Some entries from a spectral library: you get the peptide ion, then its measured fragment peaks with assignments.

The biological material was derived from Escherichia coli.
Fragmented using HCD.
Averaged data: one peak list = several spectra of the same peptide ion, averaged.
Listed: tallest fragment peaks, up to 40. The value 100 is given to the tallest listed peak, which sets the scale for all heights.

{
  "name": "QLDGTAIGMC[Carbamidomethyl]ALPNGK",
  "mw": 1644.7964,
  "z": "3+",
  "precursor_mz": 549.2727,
  "peak_mz": [120.081,124.471,124.482,124.489,124.499,124.507,124.514,129.102,133.043,136.076,147.113,187.071,197.128,199.180,204.134,212.103,214.155,227.175,232.075,239.095,240.134,265.154,286.139,301.793,318.177,322.187,342.202,397.218,398.202,415.229,480.207,528.313,541.309,568.272,586.282,599.351,642.356,759.380,870.469,871.470],
  "rel": [16,12,14,16,18,10,13,10,25,11,9,17,11,28,13,14,10,11,9,13,10,19,46,11,10,10,18,12,17,100,11,18,35,13,13,22,11,23,15,20],
  "annotation": ["","","","","","","","y1-H2O","imm. C(cam)","","y1","","","","y2","","a2","","","","","","internal-LDG","","y3","","","y4-H2O","y4-NH3","y4","","y5","","b6-H2O","b6","y6","","y7","",""]
}
Assignment confidence: very high, 99%